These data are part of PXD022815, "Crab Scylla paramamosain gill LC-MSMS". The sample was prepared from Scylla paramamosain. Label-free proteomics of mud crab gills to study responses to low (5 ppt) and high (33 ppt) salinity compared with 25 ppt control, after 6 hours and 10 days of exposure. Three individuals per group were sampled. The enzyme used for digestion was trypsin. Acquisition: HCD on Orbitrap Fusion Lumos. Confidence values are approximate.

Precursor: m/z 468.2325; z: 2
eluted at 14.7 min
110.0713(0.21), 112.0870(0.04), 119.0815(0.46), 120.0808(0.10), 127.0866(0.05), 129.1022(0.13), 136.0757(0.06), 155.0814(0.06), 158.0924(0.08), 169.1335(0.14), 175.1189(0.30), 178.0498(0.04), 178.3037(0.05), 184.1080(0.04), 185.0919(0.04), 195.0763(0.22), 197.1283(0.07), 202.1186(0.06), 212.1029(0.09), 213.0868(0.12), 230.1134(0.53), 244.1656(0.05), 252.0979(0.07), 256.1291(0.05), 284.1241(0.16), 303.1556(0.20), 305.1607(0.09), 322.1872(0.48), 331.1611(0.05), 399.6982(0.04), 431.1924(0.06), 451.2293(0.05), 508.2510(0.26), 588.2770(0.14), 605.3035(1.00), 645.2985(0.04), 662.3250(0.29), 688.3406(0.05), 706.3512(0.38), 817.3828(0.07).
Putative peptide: TQTPGEFR
Estimated confidence: near certain, 99%
Other possibilities: none
Modified residues: none
Calculated mass: 934.4508 Da
Precursor error: -0.4 ppm
Cleavages seen: 6 of 7
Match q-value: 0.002
Species: Scylla paramamosain
Specificity: one end was not made by the enzyme
Residues whose order the peaks leave open: T1-Q2
Ion assignments:
* 112.09 = immonium R-NH3
* 120.08 = immonium F
* 127.09 = int(PG-CO)
* 155.08 = int(PG)
* 158.09 = y1-NH3
* 175.12 = y1
* 202.12 = a2
* 212.10 = b2-H2O
* 213.09 = b2-NH3
* 230.11 = b2
* 256.13 = int(TPG)
* 284.12 = int(PGE)
* 303.16 = y5++
* 305.16 = y2-NH3
* 322.19 = y2
* 331.16 = b3
* 431.19 = int(PGEF)
* 451.23 = y3
* 508.25 = y4
* 588.28 = y5-NH3
* 605.30 = y5
* 688.34 = y6-H2O
* 706.35 = y6
* 817.38 = y7-NH3